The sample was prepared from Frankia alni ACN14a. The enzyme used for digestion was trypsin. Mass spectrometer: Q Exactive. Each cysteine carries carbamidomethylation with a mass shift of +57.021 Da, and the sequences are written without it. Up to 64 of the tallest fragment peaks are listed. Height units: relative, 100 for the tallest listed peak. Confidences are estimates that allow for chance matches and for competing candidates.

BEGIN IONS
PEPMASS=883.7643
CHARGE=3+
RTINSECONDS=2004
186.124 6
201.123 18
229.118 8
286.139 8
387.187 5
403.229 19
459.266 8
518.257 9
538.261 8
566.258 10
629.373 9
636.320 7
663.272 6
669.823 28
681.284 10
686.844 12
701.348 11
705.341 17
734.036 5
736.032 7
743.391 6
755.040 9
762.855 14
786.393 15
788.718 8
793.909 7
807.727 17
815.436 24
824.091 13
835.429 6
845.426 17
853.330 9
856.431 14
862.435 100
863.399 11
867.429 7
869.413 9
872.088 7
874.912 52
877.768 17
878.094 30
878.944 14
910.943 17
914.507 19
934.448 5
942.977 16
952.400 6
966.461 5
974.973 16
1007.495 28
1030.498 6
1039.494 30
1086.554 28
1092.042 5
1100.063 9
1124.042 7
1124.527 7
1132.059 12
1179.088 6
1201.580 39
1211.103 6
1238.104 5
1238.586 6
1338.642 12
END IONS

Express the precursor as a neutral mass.
With 1.00728 as the proton mass, (m/z − 1.00728) × 3 = 2648.271 Da.

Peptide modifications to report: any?
Yes. Mods: oxidation on M10.

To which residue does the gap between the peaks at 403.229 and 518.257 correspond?
A residue mass of 115.027, that of aspartate (D), matches the observed gap of 115.028.

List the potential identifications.
DLGTGKEQSM(ox)TITGGSALPRDDIDR
How sure: 0.99

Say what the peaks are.
mz,ion
201.123,a2
229.118,b2
286.139,b3
387.187,b4
403.229,y3
518.257,y4
636.320,y12 2+
686.844,y13 2+
701.348,b7
743.391,y14 2+
788.718,y22 3+
793.909,y15 2+
807.727,y23 3+
835.429,y16-CH4SO 2+
845.426,y24 3+
862.435,p-CH4SO 3+
867.429,y16 2+
869.413,y7-NH3
877.768,p-H2O 3+
878.094,p-NH3 3+
878.944,y17-CH4SO 2+
910.943,y17 2+
942.977,y18-CH4SO 2+
966.461,y18-NH3 2+
974.973,y18 2+
1007.495,y19-CH4SO 2+
1030.498,y19-H2O 2+
1039.494,y19 2+
1132.059,y21 2+